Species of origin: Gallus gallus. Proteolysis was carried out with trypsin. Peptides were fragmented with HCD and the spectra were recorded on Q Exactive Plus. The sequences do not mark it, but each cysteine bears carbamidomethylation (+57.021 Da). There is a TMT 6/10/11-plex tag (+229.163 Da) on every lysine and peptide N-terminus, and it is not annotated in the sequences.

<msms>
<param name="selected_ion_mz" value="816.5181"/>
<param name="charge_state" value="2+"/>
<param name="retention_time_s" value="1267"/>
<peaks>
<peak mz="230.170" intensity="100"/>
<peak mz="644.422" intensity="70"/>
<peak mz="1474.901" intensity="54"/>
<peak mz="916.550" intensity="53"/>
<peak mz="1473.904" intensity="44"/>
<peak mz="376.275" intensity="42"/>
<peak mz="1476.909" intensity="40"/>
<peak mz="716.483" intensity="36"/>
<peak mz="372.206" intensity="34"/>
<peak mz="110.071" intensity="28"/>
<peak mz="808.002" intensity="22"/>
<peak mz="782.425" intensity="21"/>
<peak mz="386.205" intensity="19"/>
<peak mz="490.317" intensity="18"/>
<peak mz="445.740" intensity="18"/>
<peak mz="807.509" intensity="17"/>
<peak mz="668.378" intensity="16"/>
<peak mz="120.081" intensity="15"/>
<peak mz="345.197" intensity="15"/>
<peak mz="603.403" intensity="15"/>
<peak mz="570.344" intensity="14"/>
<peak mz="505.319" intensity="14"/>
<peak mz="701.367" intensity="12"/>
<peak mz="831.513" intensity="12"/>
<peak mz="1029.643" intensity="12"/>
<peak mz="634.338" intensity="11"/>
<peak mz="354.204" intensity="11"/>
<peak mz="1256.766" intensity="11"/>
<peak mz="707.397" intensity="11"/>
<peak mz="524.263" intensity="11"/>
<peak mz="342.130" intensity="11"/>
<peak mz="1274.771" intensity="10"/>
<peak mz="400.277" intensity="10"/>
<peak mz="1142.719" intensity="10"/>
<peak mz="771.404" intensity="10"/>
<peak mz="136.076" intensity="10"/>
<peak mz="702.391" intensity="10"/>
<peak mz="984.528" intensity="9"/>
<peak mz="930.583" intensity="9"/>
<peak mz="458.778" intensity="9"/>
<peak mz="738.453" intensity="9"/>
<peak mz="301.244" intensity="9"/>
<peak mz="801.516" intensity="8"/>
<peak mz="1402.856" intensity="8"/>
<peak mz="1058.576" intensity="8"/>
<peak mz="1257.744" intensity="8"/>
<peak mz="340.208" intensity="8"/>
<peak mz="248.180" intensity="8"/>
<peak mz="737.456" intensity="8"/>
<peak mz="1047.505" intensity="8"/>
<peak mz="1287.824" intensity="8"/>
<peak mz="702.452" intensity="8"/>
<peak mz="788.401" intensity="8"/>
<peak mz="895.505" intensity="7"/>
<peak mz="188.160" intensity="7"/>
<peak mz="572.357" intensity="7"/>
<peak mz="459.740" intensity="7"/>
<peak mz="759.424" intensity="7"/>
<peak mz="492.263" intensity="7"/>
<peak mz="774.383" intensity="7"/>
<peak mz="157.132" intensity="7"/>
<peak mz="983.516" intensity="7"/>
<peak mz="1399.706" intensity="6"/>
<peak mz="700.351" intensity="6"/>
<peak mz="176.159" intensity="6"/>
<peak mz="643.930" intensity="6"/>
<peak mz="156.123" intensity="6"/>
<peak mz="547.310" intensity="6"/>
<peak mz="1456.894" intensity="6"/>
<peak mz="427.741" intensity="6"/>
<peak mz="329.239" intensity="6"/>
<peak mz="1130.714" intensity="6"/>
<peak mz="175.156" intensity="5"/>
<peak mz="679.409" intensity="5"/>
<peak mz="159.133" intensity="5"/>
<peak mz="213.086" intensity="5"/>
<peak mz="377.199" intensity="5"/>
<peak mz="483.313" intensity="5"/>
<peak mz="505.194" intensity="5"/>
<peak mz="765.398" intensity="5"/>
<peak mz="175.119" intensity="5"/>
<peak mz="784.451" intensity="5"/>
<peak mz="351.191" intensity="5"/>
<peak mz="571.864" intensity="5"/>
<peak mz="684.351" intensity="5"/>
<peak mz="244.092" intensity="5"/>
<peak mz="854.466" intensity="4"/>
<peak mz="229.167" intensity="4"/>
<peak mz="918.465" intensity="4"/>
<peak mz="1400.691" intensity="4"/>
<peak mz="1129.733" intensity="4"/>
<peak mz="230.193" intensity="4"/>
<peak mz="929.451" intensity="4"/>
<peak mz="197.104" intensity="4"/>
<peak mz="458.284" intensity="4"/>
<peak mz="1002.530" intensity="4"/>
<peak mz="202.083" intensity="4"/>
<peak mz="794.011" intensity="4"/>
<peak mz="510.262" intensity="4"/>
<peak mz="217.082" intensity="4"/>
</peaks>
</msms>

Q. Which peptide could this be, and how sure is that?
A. DKVDILNK
Reliability: secure

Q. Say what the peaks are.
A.
230.170  whole tag
644.422  y7++
916.550  b4+
376.275  y1+
716.483  y4+
808.002  parent-NH3++
490.317  y2+
807.509  parent-H2O++
345.197  b1+
603.403  y3+
831.513  y5+
1029.643  b5+
1256.766  b7+
1142.719  b6+
930.583  y6+
458.778  b4++
801.516  b3+
702.452  b2+
572.357  int KVD
571.864  b6++

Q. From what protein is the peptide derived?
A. Leukotriene A(4) hydrolase (RCJMB04_17k12, Q5ZJJ6), residues 435 to 442; number of other genes with the same peptide: 1.